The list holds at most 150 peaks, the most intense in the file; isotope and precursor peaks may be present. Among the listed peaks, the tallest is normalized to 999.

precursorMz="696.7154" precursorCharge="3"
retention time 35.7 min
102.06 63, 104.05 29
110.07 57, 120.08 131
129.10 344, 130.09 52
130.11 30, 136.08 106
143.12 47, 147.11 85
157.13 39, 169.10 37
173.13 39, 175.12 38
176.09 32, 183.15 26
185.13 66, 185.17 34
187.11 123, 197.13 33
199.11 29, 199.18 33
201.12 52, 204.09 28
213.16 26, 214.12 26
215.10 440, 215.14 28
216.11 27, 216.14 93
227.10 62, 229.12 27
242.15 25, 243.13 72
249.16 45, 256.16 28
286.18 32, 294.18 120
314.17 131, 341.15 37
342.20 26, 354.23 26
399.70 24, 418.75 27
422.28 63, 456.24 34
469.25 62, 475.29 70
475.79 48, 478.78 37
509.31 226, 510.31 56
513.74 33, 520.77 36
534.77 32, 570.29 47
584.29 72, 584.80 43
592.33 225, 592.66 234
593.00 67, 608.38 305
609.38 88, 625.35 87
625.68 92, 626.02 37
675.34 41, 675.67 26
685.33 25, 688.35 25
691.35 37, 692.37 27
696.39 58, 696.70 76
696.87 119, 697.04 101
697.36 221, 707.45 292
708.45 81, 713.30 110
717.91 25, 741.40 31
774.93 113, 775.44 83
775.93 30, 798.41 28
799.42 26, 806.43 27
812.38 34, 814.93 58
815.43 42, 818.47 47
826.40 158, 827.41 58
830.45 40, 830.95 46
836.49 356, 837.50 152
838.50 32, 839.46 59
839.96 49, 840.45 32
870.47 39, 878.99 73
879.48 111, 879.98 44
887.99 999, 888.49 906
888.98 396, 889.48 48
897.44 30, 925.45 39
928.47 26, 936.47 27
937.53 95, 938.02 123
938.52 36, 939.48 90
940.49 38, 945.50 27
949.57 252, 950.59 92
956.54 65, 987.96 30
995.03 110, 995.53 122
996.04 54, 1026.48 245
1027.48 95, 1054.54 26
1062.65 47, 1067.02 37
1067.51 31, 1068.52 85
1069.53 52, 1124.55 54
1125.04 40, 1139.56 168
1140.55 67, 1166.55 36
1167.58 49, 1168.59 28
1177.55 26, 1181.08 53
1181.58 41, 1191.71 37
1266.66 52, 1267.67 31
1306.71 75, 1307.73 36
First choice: VDVPENKDEILEVVSKFK (prob. 0.99)
Molecular formula: C94H154N22O31; Calculated monoisotopic mass: 2087.1150 Da; Intensity explained: 70%; Bonds covered: 17 of 17; Species: Methanococcus maripaludis
Fragment matches: 102.06 is imm. E | 120.08 is imm. F | 129.10 is y1-H2O+ | 130.09 is y1-NH3+ | 130.11 is y1-H2O+ isotope | 147.11 is y1+ | 187.11 is a2+ | 197.13 is VP internal | 199.11 is PE-CO internal | 201.12 is EV-CO internal | 215.10 is b2+ | 215.14 is EI-CO internal | 216.11 is b2+ isotope | 216.14 is SK internal | 227.10 is PE internal | 229.12 is EV internal | 243.13 is EI internal | 286.18 is a3+ | 294.18 is y2+ | 314.17 is b3+ | 341.15 is PEN internal | 342.20 is LEV internal | 354.23 is y6++ | 418.75 is y7++ | 422.28 is y3+ | 475.29 is y8++ | 475.79 is y8++ isotope | 509.31 is y4+ | 510.31 is y4+ isotope | 513.74 is b9++ | 570.29 is b10++ | 592.33 is y15+++ | 592.66 is y15+++ isotope | 593.00 is y15+++ 2nd isotope | 608.38 is y5+ | 609.38 is y5+ isotope | 625.35 is y16+++ | 625.68 is y16+++ isotope | 691.35 is b12++ | 707.45 is y6+ | 708.45 is y6+ isotope | 717.91 is y12++ | 774.93 is y13++ | 775.44 is y13++ isotope | 775.93 is y13++ 2nd isotope | 818.47 is y7-H2O+ | 830.45 is y14-H2O++ | 830.95 is y14-NH3++ | 836.49 is y7+ | 837.50 is y7+ isotope | 838.50 is y7+ 2nd isotope | 839.46 is y14++ | 839.96 is y14++ isotope | 878.99 is y15-H2O++ | 879.48 is y15-NH3++ | 879.98 is y15-NH3++ isotope | 887.99 is y15++ | 888.49 is y15++ isotope | 888.98 is y15++ 2nd isotope | 889.48 is y15++ 3rd isotope | 897.44 is b8+ | 937.53 is y16++ | 949.57 is y8+ | 995.03 is y17++ | 995.53 is y17++ isotope | 1026.48 is b9+ | 1027.48 is b9+ isotope | 1062.65 is y9+ | 1139.56 is b10+ | 1191.71 is y10+ | 1306.71 is y11+ | 1307.73 is y11+ isotope

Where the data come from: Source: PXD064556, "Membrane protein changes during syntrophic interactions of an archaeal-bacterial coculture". Species listed for the study: Nitratidesulfovibrio vulgaris str. Hildenborough and Methanococcus maripaludis S2. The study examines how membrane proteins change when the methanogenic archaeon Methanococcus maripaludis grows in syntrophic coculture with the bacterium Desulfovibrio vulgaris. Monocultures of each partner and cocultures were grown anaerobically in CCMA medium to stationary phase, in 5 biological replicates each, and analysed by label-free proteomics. Recorded for this sample: treatment: monoculture; material: whole cells; medium: CCMA medium, anaerobic, 37 °C; time: stationary phase. Enzyme used for proteolysis: trypsin. The instrument in this experiment was Orbitrap Exploris 480; ions were fragmented by HCD.